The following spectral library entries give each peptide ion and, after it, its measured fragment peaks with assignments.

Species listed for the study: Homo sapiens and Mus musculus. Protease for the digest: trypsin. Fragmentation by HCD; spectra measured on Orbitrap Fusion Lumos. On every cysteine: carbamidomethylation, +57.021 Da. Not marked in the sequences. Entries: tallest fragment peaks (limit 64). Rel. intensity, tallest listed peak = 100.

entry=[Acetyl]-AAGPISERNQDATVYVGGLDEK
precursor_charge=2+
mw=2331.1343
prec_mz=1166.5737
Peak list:
mass=147.113;height=10 "y(1)"
mass=178.275;height=5
mass=183.149;height=5
mass=240.134;height=6
mass=242.114;height=8 "b(3)"
mass=258.145;height=33 "y(2)-H2O"
mass=276.156;height=49 "y(2)"
mass=343.161;height=7 "internal GGLD"
mass=373.172;height=4 "y(3)-H2O"
mass=391.183;height=26 "y(3)"
mass=452.251;height=5 "b(5)"
mass=504.267;height=11 "y(4)"
mass=561.288;height=20 "y(5)"
mass=600.300;height=6 "y(6)-H2O"
mass=605.293;height=5
mass=618.310;height=100 "y(6)"
mass=668.319;height=10 "b(7)"
mass=677.324;height=7 "b(13) 2+"
mass=717.378;height=40 "y(7)"
mass=717.853;height=13 "b(14)-H2O 2+"
mass=718.367;height=12
mass=823.060;height=11
mass=823.393;height=14
mass=823.728;height=11
mass=824.427;height=6 "b(8)"
mass=832.916;height=5 "y(15) 2+"
mass=880.441;height=56 "y(8)"
mass=938.469;height=5 "b(9)"
mass=941.454;height=5
mass=979.509;height=12 "y(9)"
mass=1017.994;height=9
mass=1046.524;height=8
mass=1066.528;height=9 "b(10)"
mass=1074.531;height=6 "y(20) 2+"
mass=1075.034;height=10 "y(20) 2+ 13C"
mass=1080.557;height=10 "y(10)"
mass=1110.051;height=5 "y(21) 2+"
mass=1110.553;height=11 "y(21) 2+ 13C"
mass=1112.025;height=8
mass=1112.526;height=12
mass=1151.594;height=25 "y(11)"
mass=1157.569;height=12 "precursor-H2O 2+"
mass=1158.070;height=30 "precursor-NH3 2+"
mass=1181.555;height=58 "b(11)"
mass=1185.558;height=5
mass=1234.085;height=10
mass=1252.591;height=15 "b(12)"
mass=1335.627;height=9 "b(13)-H2O"
mass=1353.639;height=20 "b(13)"
mass=1408.685;height=6
mass=1424.713;height=22 "a(14)"
mass=1452.708;height=52 "b(14)"
mass=1587.776;height=11 "a(15)"
mass=1615.770;height=38 "b(15)"
mass=1686.843;height=26 "a(16)"
mass=1714.837;height=45 "b(16)"
mass=1715.842;height=54 "b(16) 13C"
mass=1771.860;height=13 "b(17)"
mass=1828.879;height=8 "b(18)"
mass=1881.898;height=5
mass=1913.969;height=5 "a(19)"
mass=1914.973;height=7 "a(19) 13C"
mass=1941.964;height=8 "b(19)"
mass=1942.967;height=12 "b(19) 13C"
Confidence: firm

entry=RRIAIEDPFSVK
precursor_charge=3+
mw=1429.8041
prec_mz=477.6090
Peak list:
mass=147.113;height=12 "y(1)"
mass=245.129;height=1 "internal PF"
mass=246.182;height=4 "y(2)"
mass=291.714;height=1
mass=314.150;height=2 "internal PFS-H2O"
mass=332.161;height=3 "internal PFS"
mass=333.214;height=4 "y(3)"
mass=370.233;height=4 "b(6) 2+"
mass=389.881;height=1
mass=391.754;height=5
mass=413.219;height=2
mass=418.741;height=3 "b(7)-H2O 2+"
mass=419.235;height=2 "b(7)-NH3 2+"
mass=427.747;height=100 "b(7) 2+"
mass=471.606;height=3 "precursor-H2O 3+"
mass=480.304;height=4 "b(4)-NH3"
mass=535.810;height=4
mass=549.807;height=11 "b(9) 2+"
mass=559.324;height=1 "y(5)-H2O"
mass=560.641;height=1
mass=570.815;height=1
mass=577.335;height=19 "y(5)"
mass=578.819;height=1
mass=579.325;height=4
mass=584.318;height=20 "b(10)-H2O 2+"
mass=593.323;height=21 "b(10) 2+"
mass=593.386;height=2 "b(5)-NH3"
mass=619.854;height=2
mass=628.860;height=7 "y(11)-H2O 2+"
mass=633.852;height=3 "b(11)-H2O 2+"
mass=642.857;height=6 "b(11) 2+"
mass=651.865;height=1
mass=686.386;height=1
mass=692.362;height=1 "y(6)"
mass=795.436;height=2
mass=821.404;height=2 "y(7)"
mass=837.459;height=3 "b(7)-NH3"
mass=854.484;height=5 "b(7)"
mass=1167.626;height=1 "b(10)-H2O"
Confidence: firm

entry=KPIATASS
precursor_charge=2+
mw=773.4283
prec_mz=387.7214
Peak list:
mass=144.048;height=14
mass=147.113;height=4
mass=147.986;height=7
mass=147.994;height=13
mass=148.005;height=9
mass=148.014;height=6
mass=156.077;height=65
mass=157.061;height=40
mass=159.076;height=6 "internal AS"
mass=160.043;height=8
mass=162.004;height=7
mass=173.092;height=11 "internal AT"
mass=175.071;height=32 "y(2)-H2O"
mass=178.278;height=19
mass=183.149;height=12 "internal PI-CO"
mass=193.082;height=49 "y(2)"
mass=210.025;height=12
mass=211.144;height=9 "internal PI"
mass=226.118;height=5
mass=226.155;height=12 "b(2)"
mass=228.098;height=5
mass=242.151;height=5
mass=246.108;height=7 "y(3)-H2O"
mass=258.099;height=6
mass=264.145;height=5
mass=275.125;height=30
mass=282.182;height=19 "internal PIA"
mass=292.141;height=5
mass=293.136;height=11
mass=297.192;height=6
mass=298.060;height=10
mass=316.017;height=4
mass=321.229;height=15 "b(3)-H2O"
mass=335.147;height=5
mass=339.204;height=5
mass=339.239;height=18 "b(3)"
mass=365.219;height=11
mass=369.712;height=4
mass=383.229;height=10 "internal PIAT"
mass=406.716;height=4
mass=408.262;height=6
mass=410.276;height=23 "b(4)"
mass=426.272;height=6
mass=433.733;height=5
mass=436.255;height=11
mass=437.988;height=11
mass=438.239;height=12
mass=454.266;height=10 "internal PIATA"
mass=455.237;height=5
mass=493.314;height=21 "b(5)-H2O"
mass=506.210;height=5
mass=511.324;height=30 "b(5)"
mass=515.213;height=5
mass=521.200;height=7
mass=538.337;height=5
mass=539.211;height=4
mass=554.366;height=5 "a(6)"
mass=564.350;height=26 "b(6)-H2O"
mass=582.361;height=100 "b(6)"
mass=584.279;height=8
mass=651.383;height=16 "b(7)-H2O"
mass=659.264;height=4
mass=669.393;height=36 "b(7)"
mass=719.280;height=5
Confidence: firm